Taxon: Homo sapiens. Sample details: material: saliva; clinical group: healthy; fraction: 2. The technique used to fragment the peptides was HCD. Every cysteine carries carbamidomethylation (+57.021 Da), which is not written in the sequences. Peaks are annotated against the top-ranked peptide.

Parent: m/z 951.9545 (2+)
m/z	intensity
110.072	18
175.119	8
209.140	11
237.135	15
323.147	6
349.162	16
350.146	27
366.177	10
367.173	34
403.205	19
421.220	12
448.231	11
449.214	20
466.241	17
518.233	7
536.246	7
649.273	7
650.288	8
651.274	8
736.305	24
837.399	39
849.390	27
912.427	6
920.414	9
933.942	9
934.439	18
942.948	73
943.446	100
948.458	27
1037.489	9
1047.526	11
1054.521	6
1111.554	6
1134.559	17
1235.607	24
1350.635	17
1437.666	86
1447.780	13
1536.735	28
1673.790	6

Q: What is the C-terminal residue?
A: R, that is, arginine.

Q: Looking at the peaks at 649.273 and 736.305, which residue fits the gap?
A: The gap is 87.032, which matches serine (S), residue mass 87.032.

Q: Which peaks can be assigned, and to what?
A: {"precursor-NH3++": 943.446, "y13": 1437.666, "precursor-H2O++": 942.948, "y15++": 837.399, "b3": 367.173, "y14": 1536.735, "y8": 948.458, "b3-NH3": 350.146, "y7": 849.390, "y11": 1235.607, "y6": 736.305, "b4-NH3": 449.214, "y3": 403.205, "imm. H": 110.072, "b4": 466.241, "y12": 1350.635, "y10": 1134.559, "b3-H2O": 349.162, "int HV": 237.135, "y9": 1047.526, "b4-H2O": 448.231, "int HV-CO": 209.140, "b10-NH3": 1037.489, "b6-NH3": 651.274, "b6-H2O": 650.288, "y1": 175.119, "y4": 518.233, "y5": 649.273, "b5-NH3": 536.246, "y15": 1673.790, "b10": 1054.521}

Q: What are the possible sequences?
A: QTHVSDTSVVLSMDNNR [99%]

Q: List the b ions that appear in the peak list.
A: b3, b4 and b10.

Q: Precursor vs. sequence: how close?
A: Calculation gives m/z 951.9523, hence an error of +2.3 ppm.

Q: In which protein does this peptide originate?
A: Keratin, type II cytoskeletal 5 (KRT5, P13647), residues 315 to 331 (shared; other genes: 1).